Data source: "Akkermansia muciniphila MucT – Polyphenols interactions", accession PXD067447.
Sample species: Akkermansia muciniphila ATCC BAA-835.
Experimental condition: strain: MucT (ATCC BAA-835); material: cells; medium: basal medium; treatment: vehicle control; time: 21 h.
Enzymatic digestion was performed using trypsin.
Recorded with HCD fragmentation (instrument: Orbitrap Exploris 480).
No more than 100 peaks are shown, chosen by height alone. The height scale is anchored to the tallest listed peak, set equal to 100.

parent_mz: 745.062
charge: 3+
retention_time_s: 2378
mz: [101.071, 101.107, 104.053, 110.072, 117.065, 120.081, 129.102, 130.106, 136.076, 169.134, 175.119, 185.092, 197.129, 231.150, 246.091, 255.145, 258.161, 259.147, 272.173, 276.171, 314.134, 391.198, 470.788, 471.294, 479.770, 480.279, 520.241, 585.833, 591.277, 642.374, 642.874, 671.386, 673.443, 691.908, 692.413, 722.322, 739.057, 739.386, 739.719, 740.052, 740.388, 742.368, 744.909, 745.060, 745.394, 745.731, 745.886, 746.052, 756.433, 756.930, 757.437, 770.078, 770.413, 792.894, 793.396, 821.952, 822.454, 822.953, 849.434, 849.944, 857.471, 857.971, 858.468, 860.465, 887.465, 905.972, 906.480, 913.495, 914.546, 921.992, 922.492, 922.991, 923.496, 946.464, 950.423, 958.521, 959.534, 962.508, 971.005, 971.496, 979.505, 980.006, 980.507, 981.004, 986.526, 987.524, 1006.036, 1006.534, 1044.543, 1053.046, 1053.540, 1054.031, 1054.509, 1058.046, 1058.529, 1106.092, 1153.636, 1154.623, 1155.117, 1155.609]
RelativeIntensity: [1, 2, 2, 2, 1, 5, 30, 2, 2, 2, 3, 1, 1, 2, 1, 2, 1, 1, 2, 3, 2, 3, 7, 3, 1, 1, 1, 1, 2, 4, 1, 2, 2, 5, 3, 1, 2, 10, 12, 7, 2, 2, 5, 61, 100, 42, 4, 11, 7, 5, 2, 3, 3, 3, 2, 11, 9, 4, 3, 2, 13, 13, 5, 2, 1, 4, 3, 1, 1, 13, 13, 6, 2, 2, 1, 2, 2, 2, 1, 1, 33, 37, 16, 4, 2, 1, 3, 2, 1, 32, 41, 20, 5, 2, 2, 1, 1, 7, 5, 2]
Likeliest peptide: KFDEAMEVLTELRTAQVPR
Assignment confidence: 99%
Modified residues: none; Chemical formula: C97H161N27O31S; Calculated mass: 2232.1573 Da; Bonds covered: 13 of 18; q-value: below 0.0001; Source protein: Uncharacterized protein (Amuc_1473, B2UL22); Protein's organism: Akkermansia muciniphila; Measured neutral mass: 2232.164 Da; Order not fixed by the main ion series: T10-E11, L12-R13, T14-V17
Marked peaks: 101.071 imm. Q | 101.107 a1 | 104.053 imm. M | 120.081 imm. F | 169.134 int VP-CO | 175.119 y1 | 197.129 int VP | 255.145 y2-NH3 | 258.161 b2-H2O | 259.147 b2-NH3 | 272.173 y2 | 276.171 b2 | 391.198 b3 | 470.788 y8^2+ | 471.294 y8^2+ isotope | 520.241 b4 | 585.833 y10^2+ | 591.277 b5 | 642.374 y11^2+ | 642.874 y11^2+ isotope | 671.386 y6 | 691.908 y12^2+ | 692.413 y12^2+ isotope | 722.322 b6 | 739.057 prec-H2O^3+ | 739.386 prec-NH3^3+ | 739.719 prec-NH3^3+ isotope | 740.052 prec-NH3^3+ 2nd isotope | 740.388 prec-NH3^3+ 3rd isotope | 745.060 prec^3+ | 745.394 prec^3+ isotope | 745.731 prec^3+ 2nd isotope | 756.433 y13^2+ | 756.930 y13^2+ isotope | 757.437 y13^2+ 2nd isotope | 821.952 y14^2+ | 822.454 y14^2+ isotope | 822.953 y14^2+ 2nd isotope | 857.471 y15^2+ | 857.971 y15^2+ isotope | 858.468 y15^2+ 2nd isotope | 921.992 y16^2+ | 922.492 y16^2+ isotope | 922.991 y16^2+ 2nd isotope | 923.496 y16^2+ 3rd isotope | 950.423 b8 | 979.505 y17^2+ | 980.006 y17^2+ isotope | 980.507 y17^2+ 2nd isotope | 981.004 y17^2+ 3rd isotope | 1053.046 y18^2+ | 1053.540 y18^2+ isotope | 1153.636 y10-NH3